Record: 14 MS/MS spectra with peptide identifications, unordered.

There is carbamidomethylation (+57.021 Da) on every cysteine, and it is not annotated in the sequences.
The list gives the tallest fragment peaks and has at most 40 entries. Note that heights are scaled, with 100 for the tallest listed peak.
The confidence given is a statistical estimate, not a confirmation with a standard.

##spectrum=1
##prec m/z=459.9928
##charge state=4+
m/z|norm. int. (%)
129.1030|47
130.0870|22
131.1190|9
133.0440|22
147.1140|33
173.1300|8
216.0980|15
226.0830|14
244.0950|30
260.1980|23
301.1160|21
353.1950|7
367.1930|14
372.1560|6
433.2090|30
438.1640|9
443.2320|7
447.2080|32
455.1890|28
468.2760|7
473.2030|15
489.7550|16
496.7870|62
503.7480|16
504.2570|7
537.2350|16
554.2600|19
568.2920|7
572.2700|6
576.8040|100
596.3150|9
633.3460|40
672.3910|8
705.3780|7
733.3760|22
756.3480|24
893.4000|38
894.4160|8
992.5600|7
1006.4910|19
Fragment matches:
147.11	y1
260.20	y2
468.28	y8++
992.56	y9
496.79	y9++
576.80	y10++
633.35	y11++
244.10	b2
301.12	b3
372.16	b4
473.20	b5
572.27	b6
129.10	y1-H2O
130.09	y1-NH3
568.29	y10-NH3++
226.08	b2-H2O
455.19	b5-H2O
554.26	b6-H2O
216.10	a2
133.04	immonium C(cam)
Proposed sequence: NEGATVLCGGVRPEHLK
Confidence: very strong, 99%
Modifications: only the fixed ones; Source protein: Aminoaldehyde dehydrogenase ALDH10A9, peroxisomal (ALDH10A9, Q9STS1)

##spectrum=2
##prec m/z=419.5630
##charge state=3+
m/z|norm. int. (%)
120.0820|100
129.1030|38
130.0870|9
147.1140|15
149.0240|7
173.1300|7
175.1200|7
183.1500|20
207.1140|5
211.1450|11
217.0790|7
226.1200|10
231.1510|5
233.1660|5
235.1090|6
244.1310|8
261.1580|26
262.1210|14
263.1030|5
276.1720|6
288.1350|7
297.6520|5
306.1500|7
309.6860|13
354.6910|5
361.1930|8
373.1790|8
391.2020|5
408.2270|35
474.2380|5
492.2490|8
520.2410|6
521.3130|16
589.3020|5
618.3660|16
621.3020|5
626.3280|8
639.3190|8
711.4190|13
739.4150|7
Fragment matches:
147.11	y1
261.16	y2
408.23	y3
521.31	y4
618.37	y5
309.69	y5++
276.17	b2
492.25	b4
639.32	b5
129.10	y1-H2O
130.09	y1-NH3
244.13	y2-NH3
391.20	y3-NH3
474.24	b4-H2O
621.30	b5-H2O
183.15	int. PI-CO
211.15	int. PI
262.12	int. FN
120.08	immonium F
Proposed sequence: FKSEFPIFNK
Confidence: very strong, 99%
Modifications: none

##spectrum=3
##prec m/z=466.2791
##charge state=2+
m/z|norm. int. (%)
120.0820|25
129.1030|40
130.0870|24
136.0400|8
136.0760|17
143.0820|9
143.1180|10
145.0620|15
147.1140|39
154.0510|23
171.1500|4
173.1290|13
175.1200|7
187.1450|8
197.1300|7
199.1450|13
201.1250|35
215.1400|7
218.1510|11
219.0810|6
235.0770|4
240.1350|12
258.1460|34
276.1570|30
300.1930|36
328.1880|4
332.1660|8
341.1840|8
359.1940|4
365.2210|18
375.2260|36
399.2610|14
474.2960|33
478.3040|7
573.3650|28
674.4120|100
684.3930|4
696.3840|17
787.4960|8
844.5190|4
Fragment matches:
147.11	y1
276.16	y2
375.23	y3
474.30	y4
573.37	y5
674.41	y6
787.50	y7
844.52	y8
145.06	b2
258.15	b3
359.19	b4
129.10	y1-H2O
130.09	y1-NH3
240.14	b3-H2O
341.18	b4-H2O
171.15	int. VV-CO
173.13	int. TV-CO
187.15	int. IT-CO
197.13	int. IT-H2O
199.15	int. VV
201.13	int. TV
215.14	int. IT
300.19	int. TVV
328.19	int. VVE
399.26	int. TVVV
Proposed sequence: SGITVVVEK
Confidence: very strong, 99%
Modifications: none

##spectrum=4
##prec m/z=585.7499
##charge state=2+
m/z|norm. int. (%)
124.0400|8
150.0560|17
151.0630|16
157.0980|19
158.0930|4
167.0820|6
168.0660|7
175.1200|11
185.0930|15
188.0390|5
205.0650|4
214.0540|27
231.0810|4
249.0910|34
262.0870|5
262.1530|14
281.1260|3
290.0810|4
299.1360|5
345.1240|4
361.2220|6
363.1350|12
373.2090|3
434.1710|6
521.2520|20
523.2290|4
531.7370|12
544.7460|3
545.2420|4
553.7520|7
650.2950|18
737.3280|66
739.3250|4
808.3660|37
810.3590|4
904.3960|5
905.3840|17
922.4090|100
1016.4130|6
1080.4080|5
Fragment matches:
175.12	y1
262.15	y2
361.22	y3
521.25	y4
650.30	y5
737.33	y6
808.37	y7
922.41	y8
249.09	b2
363.14	b3
434.17	b4
158.09	y1-NH3
904.40	y8-H2O
905.38	y8-NH3
185.09	b2-CH4SO
231.08	b2-H2O
299.14	b3-CH4SO
345.12	b3-H2O
553.75	prec-CH4SO++
262.09	int. M[Oxidation]N
290.08	int. EC
Proposed sequence: TM[Oxidation]NASECVSR
Confidence: very strong, 99%
Modifications: oxidation on M2

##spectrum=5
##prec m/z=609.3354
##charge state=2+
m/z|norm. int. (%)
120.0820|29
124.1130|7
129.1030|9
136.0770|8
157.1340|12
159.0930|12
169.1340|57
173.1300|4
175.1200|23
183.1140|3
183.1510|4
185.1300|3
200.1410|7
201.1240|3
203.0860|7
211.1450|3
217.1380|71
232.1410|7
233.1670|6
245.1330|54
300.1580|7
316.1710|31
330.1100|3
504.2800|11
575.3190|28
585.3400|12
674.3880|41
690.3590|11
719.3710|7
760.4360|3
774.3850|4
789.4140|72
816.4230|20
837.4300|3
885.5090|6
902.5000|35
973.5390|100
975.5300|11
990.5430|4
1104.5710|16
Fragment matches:
175.12	y1
504.28	y4
575.32	y5
674.39	y6
789.41	y7
902.50	y8
973.54	y9
1104.57	y10
245.13	b2
316.17	b3
217.14	a2
157.13	int. AI-CO
173.13	int. SL-CO
183.11	int. SL-H2O
185.13	int. AI
201.12	int. SL
203.09	int. MA
300.16	int. AID
Proposed sequence: IMAIDVASLER
Confidence: very strong, 99%
Modifications: none

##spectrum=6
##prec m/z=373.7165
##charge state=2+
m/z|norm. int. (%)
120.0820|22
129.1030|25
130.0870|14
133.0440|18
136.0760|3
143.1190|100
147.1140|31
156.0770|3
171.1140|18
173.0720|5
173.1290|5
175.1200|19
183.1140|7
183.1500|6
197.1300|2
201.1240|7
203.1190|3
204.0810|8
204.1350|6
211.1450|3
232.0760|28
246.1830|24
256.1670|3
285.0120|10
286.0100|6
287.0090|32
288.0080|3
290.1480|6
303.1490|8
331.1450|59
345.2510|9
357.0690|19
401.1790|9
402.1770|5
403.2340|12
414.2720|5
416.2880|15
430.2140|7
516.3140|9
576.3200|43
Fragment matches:
147.11	y1
246.18	y2
345.25	y3
416.29	y4
576.32	y5
171.11	b2
331.15	b3
402.18	b4
129.10	y1-H2O
130.09	y1-NH3
143.12	a2
303.15	a3
204.08	int. CA-CO
232.08	int. CA
430.21	int. CAVV
133.04	immonium C(cam)
Proposed sequence: GLCAVVK
Confidence: very strong, 99%
Modifications: only the fixed ones

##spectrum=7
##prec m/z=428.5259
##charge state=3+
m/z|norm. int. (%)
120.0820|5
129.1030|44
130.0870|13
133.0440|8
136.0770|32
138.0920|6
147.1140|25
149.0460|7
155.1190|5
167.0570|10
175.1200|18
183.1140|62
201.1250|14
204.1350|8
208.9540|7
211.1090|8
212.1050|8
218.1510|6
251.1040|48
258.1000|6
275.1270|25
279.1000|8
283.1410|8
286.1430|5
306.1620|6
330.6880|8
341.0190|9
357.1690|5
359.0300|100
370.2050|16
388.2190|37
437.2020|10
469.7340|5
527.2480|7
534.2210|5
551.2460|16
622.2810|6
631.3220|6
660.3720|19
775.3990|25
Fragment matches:
175.12	y1
306.16	y2
437.20	y3
551.25	y4
622.28	y5
275.13	b2
534.22	y4-NH3
370.21	b3-H2O
133.04	immonium C(cam)
Proposed sequence: HHICNANMMR
Confidence: very strong, 99%
Modifications: only the fixed ones

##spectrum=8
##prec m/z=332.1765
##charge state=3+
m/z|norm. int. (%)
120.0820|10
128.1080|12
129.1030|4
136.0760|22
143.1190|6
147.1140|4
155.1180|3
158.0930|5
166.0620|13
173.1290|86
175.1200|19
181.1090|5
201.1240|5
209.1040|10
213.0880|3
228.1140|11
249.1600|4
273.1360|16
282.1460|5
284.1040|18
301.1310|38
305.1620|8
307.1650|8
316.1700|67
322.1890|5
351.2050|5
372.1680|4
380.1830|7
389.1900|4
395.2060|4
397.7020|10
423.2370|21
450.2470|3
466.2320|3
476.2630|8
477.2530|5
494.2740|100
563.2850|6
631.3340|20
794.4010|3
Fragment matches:
175.12	y1
322.19	y2
423.24	y3
494.27	y4
631.33	y5
316.17	y5++
794.40	y6
397.70	y6++
201.12	b2
158.09	y1-NH3
305.16	y2-NH3
476.26	y4-H2O
477.25	y4-NH3
307.17	y5-H2O++
389.19	y6-NH3++
173.13	a2
181.11	int. HA-CO
209.10	int. HA
273.14	int. YH-CO
301.13	int. YH
372.17	int. YHA
120.08	immonium F
136.08	immonium Y
Proposed sequence: SIYHATFR
Confidence: very strong, 99%
Modifications: none

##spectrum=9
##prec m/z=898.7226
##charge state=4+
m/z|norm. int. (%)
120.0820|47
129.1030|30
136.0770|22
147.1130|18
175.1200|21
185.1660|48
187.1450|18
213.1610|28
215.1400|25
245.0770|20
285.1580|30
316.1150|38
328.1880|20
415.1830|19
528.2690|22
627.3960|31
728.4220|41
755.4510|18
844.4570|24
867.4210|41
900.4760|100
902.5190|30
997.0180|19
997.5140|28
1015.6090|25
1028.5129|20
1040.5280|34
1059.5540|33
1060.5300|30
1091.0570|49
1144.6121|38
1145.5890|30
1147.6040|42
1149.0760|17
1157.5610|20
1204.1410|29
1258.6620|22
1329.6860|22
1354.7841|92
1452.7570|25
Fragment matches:
147.11	y1
728.42	y6
997.02	y18++
1040.53	y19++
1091.06	y20++
1147.60	y21++
1204.14	y22++
213.16	b2
328.19	b3
528.27	b5
129.10	y1-H2O
185.17	a2
316.12	int. DEA
415.18	int. DEAV
120.08	immonium F
997.51	y18++ isotope
Proposed sequence: VLDEAVSSGVDIILTSGGVSM[Oxidation]GDRDFVKPLLEEK
Confidence: strong, 90%
Modifications: oxidation on M21

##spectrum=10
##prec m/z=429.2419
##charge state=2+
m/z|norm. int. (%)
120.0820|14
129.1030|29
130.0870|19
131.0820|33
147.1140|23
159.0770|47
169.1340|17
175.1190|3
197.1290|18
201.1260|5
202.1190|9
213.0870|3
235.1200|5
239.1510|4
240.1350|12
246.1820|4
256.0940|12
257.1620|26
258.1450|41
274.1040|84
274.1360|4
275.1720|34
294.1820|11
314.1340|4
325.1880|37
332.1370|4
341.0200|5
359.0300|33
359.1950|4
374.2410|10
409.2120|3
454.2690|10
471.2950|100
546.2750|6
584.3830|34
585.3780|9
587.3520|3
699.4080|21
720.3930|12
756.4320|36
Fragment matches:
147.11	y1
275.17	y2
374.24	y3
471.30	y4
584.38	y5
699.41	y6
756.43	y7
159.08	b2
274.10	b3
129.10	y1-H2O
130.09	y1-NH3
257.16	y2-H2O
258.15	y2-NH3
454.27	y4-NH3
256.09	b3-H2O
131.08	a2
169.13	int. PV-CO
197.13	int. PV
325.19	int. PVQ
Proposed sequence: TGDLPVQK
Confidence: very strong, 99%
Modifications: none

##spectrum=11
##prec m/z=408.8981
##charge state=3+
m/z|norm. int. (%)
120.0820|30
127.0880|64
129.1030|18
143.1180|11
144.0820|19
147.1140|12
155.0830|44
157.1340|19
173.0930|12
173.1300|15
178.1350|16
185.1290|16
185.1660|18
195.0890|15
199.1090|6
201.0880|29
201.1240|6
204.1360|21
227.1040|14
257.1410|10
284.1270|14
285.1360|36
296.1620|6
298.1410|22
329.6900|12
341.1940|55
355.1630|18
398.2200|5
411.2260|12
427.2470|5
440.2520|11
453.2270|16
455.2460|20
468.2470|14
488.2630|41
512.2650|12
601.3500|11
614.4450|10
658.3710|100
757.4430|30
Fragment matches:
147.11	y1
204.14	y2
341.19	y3
488.26	y4
601.35	y5
658.37	y6
329.69	y6++
757.44	y7
155.08	b2
284.13	b3
355.16	b4
468.25	b5
129.10	y1-H2O
427.25	y8-NH3++
127.09	a2
440.25	a5
157.13	int. AL-CO
173.09	int. EA-CO
185.13	int. AL
195.09	int. HG
199.11	int. PE-CO
201.09	int. EA
227.10	int. PE
257.14	int. FH-CO
285.14	int. FH
298.14	int. PEA
398.22	int. LFH
411.23	int. PEAL
455.25	int. GLFH
120.08	immonium F
Proposed sequence: GPEALVGLFHGK
Confidence: very strong, 99%
Modifications: none

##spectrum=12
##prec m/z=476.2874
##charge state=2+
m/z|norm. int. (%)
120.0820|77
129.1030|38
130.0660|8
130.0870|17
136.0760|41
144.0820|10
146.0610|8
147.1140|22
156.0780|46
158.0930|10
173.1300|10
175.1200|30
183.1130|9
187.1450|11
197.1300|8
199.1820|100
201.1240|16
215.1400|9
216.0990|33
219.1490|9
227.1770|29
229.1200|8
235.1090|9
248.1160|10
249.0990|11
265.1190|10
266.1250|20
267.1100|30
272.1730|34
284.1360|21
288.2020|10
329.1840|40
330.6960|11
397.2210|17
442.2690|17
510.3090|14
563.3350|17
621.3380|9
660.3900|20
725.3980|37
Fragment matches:
156.08	y1
284.14	y2
397.22	y3
510.31	y4
725.40	y6
227.18	b2
442.27	b4
266.13	y2-H2O
267.11	y2-NH3
621.34	y5-NH3
199.18	a2
329.18	int. LSQ
Proposed sequence: LLSQLIQH
Confidence: very strong, 99%
Modifications: none

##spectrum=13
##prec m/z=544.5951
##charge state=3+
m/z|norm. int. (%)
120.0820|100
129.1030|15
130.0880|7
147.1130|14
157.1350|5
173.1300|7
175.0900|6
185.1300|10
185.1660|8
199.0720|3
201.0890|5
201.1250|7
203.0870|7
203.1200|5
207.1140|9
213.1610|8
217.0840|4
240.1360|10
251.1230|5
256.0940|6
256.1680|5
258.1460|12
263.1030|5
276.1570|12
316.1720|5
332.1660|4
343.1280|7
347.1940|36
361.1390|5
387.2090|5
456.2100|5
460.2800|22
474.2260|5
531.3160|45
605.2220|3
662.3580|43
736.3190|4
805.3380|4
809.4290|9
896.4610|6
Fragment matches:
147.11	y1
276.16	y2
347.19	y3
460.28	y4
531.32	y5
662.36	y6
809.43	y7
896.46	y8
201.13	b2
258.15	b3
474.23	b5
736.32	b7
129.10	y1-H2O
130.09	y1-NH3
240.14	b3-H2O
456.21	b5-H2O
805.34	b8-H2O
173.13	a2
157.14	int. AI-CO
175.09	int. MA-CO
185.13	int. AI
199.07	int. SE-H2O
201.09	int. AE
203.09	int. MA
217.08	int. SE
256.17	int. AIA
263.10	int. FD
316.17	int. MAI
361.14	int. SGSE
387.21	int. MAIA
120.08	immonium F
Proposed sequence: LSGSEFDSFMAIAEK
Confidence: very strong, 99%
Modifications: none

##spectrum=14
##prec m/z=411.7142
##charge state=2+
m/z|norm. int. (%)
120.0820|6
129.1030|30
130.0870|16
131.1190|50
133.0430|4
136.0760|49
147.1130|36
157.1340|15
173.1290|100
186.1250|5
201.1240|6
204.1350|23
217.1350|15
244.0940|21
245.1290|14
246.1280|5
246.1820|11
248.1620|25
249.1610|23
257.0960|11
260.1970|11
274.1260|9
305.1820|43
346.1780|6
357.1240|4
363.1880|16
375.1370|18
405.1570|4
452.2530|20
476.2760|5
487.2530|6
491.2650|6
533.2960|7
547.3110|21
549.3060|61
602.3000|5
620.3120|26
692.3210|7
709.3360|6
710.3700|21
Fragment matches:
147.11	y1
204.14	y2
305.18	y3
452.25	y4
549.31	y5
709.34	y6
274.13	b2
129.10	y1-H2O
130.09	y1-NH3
186.13	y2-H2O
246.13	a2
346.18	int. PFT
120.08	immonium F
133.04	immonium C(cam)
Proposed sequence: ICPFTGK
Confidence: very strong, 99%
Modifications: only the fixed ones

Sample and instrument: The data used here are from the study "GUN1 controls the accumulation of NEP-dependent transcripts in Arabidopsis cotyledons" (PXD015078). Organism: Arabidopsis thaliana. The sample was digested using trypsin. Run on Q Exactive.